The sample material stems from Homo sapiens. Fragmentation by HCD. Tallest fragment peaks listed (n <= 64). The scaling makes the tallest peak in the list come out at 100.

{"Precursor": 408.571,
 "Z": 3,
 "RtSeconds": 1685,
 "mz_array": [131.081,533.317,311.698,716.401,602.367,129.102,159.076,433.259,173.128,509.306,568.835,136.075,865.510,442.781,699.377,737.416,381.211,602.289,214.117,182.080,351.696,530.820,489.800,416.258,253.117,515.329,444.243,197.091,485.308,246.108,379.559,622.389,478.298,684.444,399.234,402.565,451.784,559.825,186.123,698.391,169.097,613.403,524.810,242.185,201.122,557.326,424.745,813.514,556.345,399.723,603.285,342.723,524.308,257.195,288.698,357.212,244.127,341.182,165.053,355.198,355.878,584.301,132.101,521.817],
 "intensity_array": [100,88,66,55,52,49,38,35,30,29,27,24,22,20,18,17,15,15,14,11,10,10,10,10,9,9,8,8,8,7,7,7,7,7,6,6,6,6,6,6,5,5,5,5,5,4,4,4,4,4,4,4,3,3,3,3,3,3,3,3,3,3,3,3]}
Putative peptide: SASIKDIKKAY
Match probability: 99%
Theoretical neutral mass: 1222.6921 Da; Cleavages seen: 10 of 10; Species: Homo sapiens; Residues whose order the peaks leave open: none
Peak assignments: 131.081 [a2] | 136.075 [Y immonium] | 159.076 [b2] | 173.128 [internal SI-CO] | 182.080 [y1] | 201.122 [internal SI] | 242.185 [internal IK] | 244.127 [internal KD] | 246.108 [b3] | 253.117 [y2] | 257.195 [internal KK] | 311.698 [y5²⁺] | 341.182 [b4-H2O] | 355.878 [y9³⁺] | 357.212 [internal IKD] | 379.559 [y10³⁺] | 381.211 [y3] | 402.565 [parent-H2O³⁺] | 424.745 [y7-NH3²⁺] | 433.259 [y7²⁺] | 444.243 [internal SIKD] | 485.308 [internal KDIK] | 489.800 [y8²⁺] | 509.306 [y4] | 521.817 [b10²⁺] | 524.308 [y9-H2O²⁺] | 533.317 [y9²⁺] | 559.825 [y10-H2O²⁺] | 568.835 [y10²⁺] | 584.301 [b6-H2O] | 622.389 [y5] | 737.416 [y6] | 865.510 [y7]